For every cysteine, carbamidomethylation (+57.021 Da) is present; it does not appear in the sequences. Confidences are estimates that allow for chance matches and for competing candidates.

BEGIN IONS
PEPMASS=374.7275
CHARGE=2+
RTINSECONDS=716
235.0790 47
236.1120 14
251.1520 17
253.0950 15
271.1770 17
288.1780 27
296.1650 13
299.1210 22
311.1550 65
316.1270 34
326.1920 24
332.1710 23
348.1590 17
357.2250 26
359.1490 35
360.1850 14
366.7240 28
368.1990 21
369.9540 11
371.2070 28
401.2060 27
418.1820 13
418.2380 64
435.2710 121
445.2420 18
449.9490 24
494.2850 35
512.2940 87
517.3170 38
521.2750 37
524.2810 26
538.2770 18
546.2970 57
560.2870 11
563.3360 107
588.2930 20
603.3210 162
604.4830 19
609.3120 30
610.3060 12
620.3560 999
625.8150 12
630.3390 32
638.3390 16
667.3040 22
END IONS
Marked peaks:
m/z 563.3360: y5
m/z 620.3560: y6 +G
m/z 517.3170: b5
m/z 546.2970: y5-NH3
m/z 603.3210: y6-NH3
First choice: KGFLAGR [70%]

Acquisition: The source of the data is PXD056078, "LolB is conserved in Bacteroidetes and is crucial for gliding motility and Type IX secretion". Taxon: Flavobacterium johnsoniae. Proteins were subjected to digestion with trypsin. Instrument: timsTOF Pro.